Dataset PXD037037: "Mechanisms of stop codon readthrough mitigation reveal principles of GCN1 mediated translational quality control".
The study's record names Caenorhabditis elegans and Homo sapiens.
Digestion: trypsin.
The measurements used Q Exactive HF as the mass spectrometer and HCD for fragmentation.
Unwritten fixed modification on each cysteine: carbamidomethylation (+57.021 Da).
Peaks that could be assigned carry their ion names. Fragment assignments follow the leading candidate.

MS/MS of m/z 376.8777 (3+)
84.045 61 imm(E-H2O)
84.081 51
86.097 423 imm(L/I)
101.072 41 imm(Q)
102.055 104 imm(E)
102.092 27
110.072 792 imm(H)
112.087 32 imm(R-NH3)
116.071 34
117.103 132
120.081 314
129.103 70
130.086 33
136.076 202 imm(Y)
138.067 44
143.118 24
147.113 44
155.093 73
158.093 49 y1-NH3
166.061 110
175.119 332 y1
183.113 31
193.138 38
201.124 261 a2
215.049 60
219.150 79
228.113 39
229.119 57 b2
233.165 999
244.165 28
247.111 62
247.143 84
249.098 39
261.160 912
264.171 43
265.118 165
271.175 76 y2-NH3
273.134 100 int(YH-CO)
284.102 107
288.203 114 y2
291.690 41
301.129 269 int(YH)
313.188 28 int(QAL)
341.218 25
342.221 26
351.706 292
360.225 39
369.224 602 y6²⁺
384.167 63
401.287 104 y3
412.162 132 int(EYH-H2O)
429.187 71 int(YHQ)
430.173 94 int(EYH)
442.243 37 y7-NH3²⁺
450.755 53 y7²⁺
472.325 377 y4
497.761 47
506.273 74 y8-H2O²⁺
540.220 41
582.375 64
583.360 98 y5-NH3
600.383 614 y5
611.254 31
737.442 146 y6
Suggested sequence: VEYHQALLR - confident
Formula: C51H81N15O14; Calculated monoisotopic mass: 1127.6087 Da; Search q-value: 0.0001; Source protein: GOLD domain-containing protein (tmed-1, Q21336); Precursor neutral mass: 1127.611 Da